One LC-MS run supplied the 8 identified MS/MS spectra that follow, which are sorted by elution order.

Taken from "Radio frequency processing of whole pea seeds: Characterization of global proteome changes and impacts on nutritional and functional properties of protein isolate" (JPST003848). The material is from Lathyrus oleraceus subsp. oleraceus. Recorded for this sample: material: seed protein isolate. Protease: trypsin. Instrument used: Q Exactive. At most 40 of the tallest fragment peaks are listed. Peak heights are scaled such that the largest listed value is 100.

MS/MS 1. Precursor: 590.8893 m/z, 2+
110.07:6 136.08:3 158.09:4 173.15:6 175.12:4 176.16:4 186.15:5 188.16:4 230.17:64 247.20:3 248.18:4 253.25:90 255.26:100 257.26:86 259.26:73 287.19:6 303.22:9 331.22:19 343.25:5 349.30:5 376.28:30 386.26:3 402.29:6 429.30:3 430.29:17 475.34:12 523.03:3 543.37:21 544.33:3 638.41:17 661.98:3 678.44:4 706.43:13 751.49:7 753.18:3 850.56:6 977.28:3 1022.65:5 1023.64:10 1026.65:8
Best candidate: [+229.1629]-SLLLPPRR, 90%
Bonds covered: 4 of 7; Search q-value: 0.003; Protein: Vesicle-associated protein 4-1 (KIW84_056934, A0A9D5AKC3); Residues the ladder does not order: S1-L2, L4-P6
Peaks accounted for:
y1: 175.12
y2: 331.22
y5: 638.41
y6: 751.49
b2: 430.29
b3: 543.37
b6: 850.56
y1-NH3: 158.09
a2: 402.29
intact tag: 230.17

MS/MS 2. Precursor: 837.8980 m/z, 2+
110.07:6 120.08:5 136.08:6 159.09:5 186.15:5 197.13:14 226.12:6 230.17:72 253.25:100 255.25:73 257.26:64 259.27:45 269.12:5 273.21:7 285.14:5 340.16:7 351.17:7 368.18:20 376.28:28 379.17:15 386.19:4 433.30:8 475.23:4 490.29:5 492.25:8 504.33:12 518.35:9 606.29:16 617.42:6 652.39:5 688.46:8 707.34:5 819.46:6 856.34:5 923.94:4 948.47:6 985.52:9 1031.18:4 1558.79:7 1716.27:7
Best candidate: [+229.1629]-C[+45.9877]LNTC[+45.9877]WEAGK[+229.1629], 90%
Protein: Glucosidase 2 subunit beta (KIW84_073428, A0A9D4VNM4)
Peaks accounted for:
y1: 376.28
y2: 433.30
y3: 504.33
y5: 819.46
b1: 379.17
b2: 492.25
b3: 606.29
b4: 707.34
b5: 856.34
a1: 351.17
W immonium: 159.09
intact tag: 230.17

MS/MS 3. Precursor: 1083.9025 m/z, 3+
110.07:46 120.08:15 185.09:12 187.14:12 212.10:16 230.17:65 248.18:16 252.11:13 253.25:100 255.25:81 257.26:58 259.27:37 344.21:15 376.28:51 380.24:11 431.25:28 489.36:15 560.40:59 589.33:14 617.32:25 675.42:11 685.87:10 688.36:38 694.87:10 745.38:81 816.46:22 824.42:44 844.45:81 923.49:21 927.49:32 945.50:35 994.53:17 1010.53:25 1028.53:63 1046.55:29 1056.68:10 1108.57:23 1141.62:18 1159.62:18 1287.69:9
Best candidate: [+229.1629]-NSWAGVTTLQTLFVQEHNAVC[+45.9877]DALK[+229.1629], 90%
Peaks accounted for:
y1: 376.28
y2: 489.36
y3: 560.40
y4: 675.42
y5: 824.42
y6: 923.49
y7: 994.53
y8: 1108.57
b1: 344.21
b2: 431.25
b3: 617.32
b4: 688.36
b5: 745.38
b6: 844.45
b7: 945.50
b8: 1046.55
b9: 1159.62
b10: 1287.69
b7-H2O: 927.49
b8-H2O: 1028.53
b9-H2O: 1141.62
a3: 589.33
a6: 816.46
int. HN: 252.11
H immonium: 110.07
F immonium: 120.08
intact tag: 230.17

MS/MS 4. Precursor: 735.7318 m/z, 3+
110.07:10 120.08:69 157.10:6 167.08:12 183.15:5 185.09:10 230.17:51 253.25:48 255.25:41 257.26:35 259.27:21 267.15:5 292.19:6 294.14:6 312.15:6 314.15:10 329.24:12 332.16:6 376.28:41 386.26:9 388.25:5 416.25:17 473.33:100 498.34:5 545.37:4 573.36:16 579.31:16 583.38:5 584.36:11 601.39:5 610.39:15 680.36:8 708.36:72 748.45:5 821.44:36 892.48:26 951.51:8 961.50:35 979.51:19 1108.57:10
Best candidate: [+229.1629]-WYEIASFPSFFQPK[+229.1629], 99%
Bonds covered: 10 of 13; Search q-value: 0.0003; Protein: Lipocalin/cytosolic fatty-acid binding domain-containing protein (KIW84_040232, A0A9D4X6Z1); Residues the ladder does not order: F7-F10
Peaks accounted for:
y1: 376.28
y2: 473.33
y3: 601.39
y4: 748.45
b1: 416.25
b2: 579.31
b3: 708.36
b4: 821.44
b5: 892.48
b6: 979.51
y3-H2O: 583.38
y3-NH3: 584.36
b6-H2O: 961.50
b7-H2O: 1108.57
a1: 388.25
a3: 680.36
a6: 951.51
int. PS-CO: 157.10
int. PS-H2O: 167.08
int. PS: 185.09
int. SFP-H2O: 314.15
int. SFP: 332.16
F immonium: 120.08
intact tag: 230.17

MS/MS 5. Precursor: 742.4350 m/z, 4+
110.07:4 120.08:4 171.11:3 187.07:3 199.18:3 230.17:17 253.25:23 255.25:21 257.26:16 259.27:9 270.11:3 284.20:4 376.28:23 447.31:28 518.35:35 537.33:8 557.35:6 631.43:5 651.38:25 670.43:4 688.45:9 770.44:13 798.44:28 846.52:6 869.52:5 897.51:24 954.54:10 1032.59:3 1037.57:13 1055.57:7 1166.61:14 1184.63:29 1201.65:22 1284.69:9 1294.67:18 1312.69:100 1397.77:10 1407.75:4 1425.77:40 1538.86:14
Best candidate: [+229.1629]-LGHNFVGTEQILLGLIGEGTGIAAK[+229.1629], 99%
Bonds covered: 17 of 24; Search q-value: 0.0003; Residues the ladder does not order: L1-H3, L13-I16, G17-E18, G19-T20
Peaks accounted for:
y1: 376.28
y2: 447.31
y3: 518.35
y4: 631.43
y5: 688.45
y7: 846.52
y9: 1032.59
b3: 537.33
b4: 651.38
b5: 798.44
b6: 897.51
b7: 954.54
b8: 1055.57
b9: 1184.63
b10: 1312.69
b11: 1425.77
b12: 1538.86
b8-H2O: 1037.57
b9-H2O: 1166.61
b10-H2O: 1294.67
b11-H2O: 1407.75
a6: 869.52
a10: 1284.69
a11: 1397.77
int. LG: 171.11
int. GE: 187.07
int. LLG: 284.20
H immonium: 110.07
F immonium: 120.08
intact tag: 230.17

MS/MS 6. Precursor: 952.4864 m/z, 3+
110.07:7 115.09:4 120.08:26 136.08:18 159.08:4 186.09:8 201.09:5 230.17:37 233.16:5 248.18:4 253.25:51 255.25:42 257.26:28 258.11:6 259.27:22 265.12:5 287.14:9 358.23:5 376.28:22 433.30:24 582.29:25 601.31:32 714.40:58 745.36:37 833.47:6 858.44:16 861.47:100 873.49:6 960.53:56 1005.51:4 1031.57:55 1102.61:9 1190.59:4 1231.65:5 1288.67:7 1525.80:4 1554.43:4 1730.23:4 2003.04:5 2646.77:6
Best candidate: [+229.1629]-QNELFVAAEGLYTGQFIYC[+45.9877]GK[+229.1629], 90%
Protein: 60S ribosomal protein L8-3 (KIW84_033644, A0A9D4XWB9)
Peaks accounted for:
y1: 376.28
y2: 433.30
y3: 582.29
y4: 745.36
y5: 858.44
y6: 1005.51
y8: 1190.59
b1: 358.23
b3: 601.31
b4: 714.40
b5: 861.47
b6: 960.53
b7: 1031.57
b8: 1102.61
b9: 1231.65
b10: 1288.67
a5: 833.47
int. TG: 159.08
int. GQ: 186.09
int. AE: 201.09
int. AEG: 258.11
int. YT: 265.12
int. TGQ: 287.14
F immonium: 120.08
Y immonium: 136.08
intact tag: 230.17

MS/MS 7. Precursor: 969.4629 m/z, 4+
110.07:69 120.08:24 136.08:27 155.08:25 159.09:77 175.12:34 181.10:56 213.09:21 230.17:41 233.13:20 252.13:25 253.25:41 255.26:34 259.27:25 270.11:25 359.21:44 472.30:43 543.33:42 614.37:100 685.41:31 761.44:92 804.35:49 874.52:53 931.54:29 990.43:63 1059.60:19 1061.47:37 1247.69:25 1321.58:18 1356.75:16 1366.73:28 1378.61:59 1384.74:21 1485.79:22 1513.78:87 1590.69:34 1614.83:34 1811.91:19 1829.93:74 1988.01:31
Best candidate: [+229.1629]-EIAAFLGQTSHETTGGWPTAPDGPYAWGYC[+45.9877]FLR, 90%
Peaks accounted for:
y1: 175.12
y6: 804.35
y7: 990.43
y8: 1061.47
y10: 1321.58
y11: 1378.61
y13: 1590.69
b1: 359.21
b2: 472.30
b3: 543.33
b4: 614.37
b5: 761.44
b6: 874.52
b7: 931.54
b8: 1059.60
b10: 1247.69
b11: 1384.74
b12: 1513.78
b13: 1614.83
b16: 1829.93
b11-H2O: 1366.73
b16-H2O: 1811.91
a11: 1356.75
a12: 1485.79
int. GP: 155.08
int. PD: 213.09
int. PDG: 270.11
H immonium: 110.07
F immonium: 120.08
Y immonium: 136.08
W immonium: 159.09
intact tag: 230.17

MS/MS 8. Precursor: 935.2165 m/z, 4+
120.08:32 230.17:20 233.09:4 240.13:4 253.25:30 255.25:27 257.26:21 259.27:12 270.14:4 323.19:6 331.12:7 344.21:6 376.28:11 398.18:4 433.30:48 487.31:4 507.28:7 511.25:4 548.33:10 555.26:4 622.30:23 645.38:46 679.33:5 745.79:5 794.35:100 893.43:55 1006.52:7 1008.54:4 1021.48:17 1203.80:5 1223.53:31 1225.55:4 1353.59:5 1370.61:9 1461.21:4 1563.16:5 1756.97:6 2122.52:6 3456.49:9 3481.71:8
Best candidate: [+229.1629]-NYDGDVQSDFLAQGFGSLGLMTSVLVC[+45.9877]PDGK[+229.1629], 90%
Peaks accounted for:
y1: 376.28
y2: 433.30
y3: 548.33
y4: 645.38
y4++: 323.19
y7: 1006.52
b1: 344.21
b2: 507.28
b3: 622.30
b4: 679.33
b5: 794.35
b6: 893.43
b7: 1021.48
b9: 1223.53
b10: 1370.61
b10-NH3: 1353.59
int. MT: 233.09
int. QSD: 331.12
F immonium: 120.08
intact tag: 230.17